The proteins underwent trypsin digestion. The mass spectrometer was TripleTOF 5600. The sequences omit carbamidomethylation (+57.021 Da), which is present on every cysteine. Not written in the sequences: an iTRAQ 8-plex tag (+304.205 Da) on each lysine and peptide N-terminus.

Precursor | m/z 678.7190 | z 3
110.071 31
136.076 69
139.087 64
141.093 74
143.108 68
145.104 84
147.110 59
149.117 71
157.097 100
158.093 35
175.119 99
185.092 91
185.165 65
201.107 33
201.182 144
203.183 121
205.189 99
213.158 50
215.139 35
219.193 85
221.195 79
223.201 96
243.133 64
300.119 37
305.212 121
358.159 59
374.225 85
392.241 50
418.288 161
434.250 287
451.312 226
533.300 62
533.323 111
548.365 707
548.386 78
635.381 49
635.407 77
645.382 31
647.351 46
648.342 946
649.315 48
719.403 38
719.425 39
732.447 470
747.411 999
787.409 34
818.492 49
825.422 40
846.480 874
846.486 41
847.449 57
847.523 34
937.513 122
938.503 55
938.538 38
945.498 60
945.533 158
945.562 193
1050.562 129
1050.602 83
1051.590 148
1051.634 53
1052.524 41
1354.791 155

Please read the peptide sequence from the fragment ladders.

The precursor sits at m/z 678.7190 with charge 3+, so the neutral mass is 2033.135 Da.

y series (read from the C-terminus; start 19.018, water plus a proton):
y1 451.312: +432.294 = K(+304.21)
y2 548.365: +97.053 = P
y3 635.407: +87.042 = S
y4 732.447: +97.040 = P
Gap from the last y ion to MH+: 1301.70 = an open gap

b series, N-terminal residue first, counted from a proton (1.007):
b1 434.250: +433.243 = E with the terminal +304.21
b2 533.323: +99.073 = V
b3 648.342: +115.019 = D
b4 747.411: +99.069 = V
b5 846.486: +99.075 = V

From b 846.486, y 732.447 and the neutral mass: 456.22 = an open gap

So far the sequence reads EVDVV{456.22}PSPK, with masses in place of the unread parts.

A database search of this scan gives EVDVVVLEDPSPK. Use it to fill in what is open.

456.22 Da is VLED, whose residues add up to 456.222.
Peptide mass: 2033.151 Da (calculated).

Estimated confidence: high
Ions assigned: 451.312: y1 +K | 548.365: y2 +P | 635.407: y3 +S | 732.447: y4 +P | 434.250: b1 +E | 533.323: b2 +V | 648.342: b3 +D | 747.411: b4 +V | 846.486: b5 +V | 945.533: b6 +V | 157.097: PS-CO internal | 185.092: PS internal | 213.158: VL internal | 215.139: LE-CO internal | 243.133: LE internal | 358.159: LED internal | 305.212: tag ion